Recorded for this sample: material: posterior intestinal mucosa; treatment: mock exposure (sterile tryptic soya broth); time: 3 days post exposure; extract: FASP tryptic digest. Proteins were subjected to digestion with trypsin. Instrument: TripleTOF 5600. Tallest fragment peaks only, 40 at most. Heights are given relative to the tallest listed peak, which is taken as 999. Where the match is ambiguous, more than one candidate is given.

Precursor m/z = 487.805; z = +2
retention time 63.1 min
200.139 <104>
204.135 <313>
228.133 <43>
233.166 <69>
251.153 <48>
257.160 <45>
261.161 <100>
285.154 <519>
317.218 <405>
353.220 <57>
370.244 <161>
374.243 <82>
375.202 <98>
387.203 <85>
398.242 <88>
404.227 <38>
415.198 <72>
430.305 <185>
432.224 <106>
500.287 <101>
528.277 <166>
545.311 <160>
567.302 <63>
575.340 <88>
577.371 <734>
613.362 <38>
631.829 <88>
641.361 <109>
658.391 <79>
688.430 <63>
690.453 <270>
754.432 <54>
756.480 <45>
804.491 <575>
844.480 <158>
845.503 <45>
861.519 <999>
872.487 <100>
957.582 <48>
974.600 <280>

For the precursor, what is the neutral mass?
A neutral mass of 973.595 Da follows from (m/z − 1.00728) × 2.

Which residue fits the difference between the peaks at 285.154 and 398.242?
Taking the difference yields 113.088, in agreement with leucine or isoleucine (L/I), residue mass 113.084.

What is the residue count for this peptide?
9 amino acid residues.

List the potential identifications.
* LGNIFIIGK: 0.99

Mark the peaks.
y2	204.135
y3	317.218
y4	430.305
y5	577.371
y6	690.453
y7	804.491
y8	861.519
b3	285.154
b4	398.242
b5	545.311
b6	658.391
y8-17	844.480
b5-17	528.277
b6-17	641.361
a3	257.160
a4	370.244
parent	974.600
internal NI-28	200.139
internal NI	228.133
internal IF-28	233.166
internal IF	261.161
internal IFI	374.243
internal NIF	375.202
internal GNIF	432.224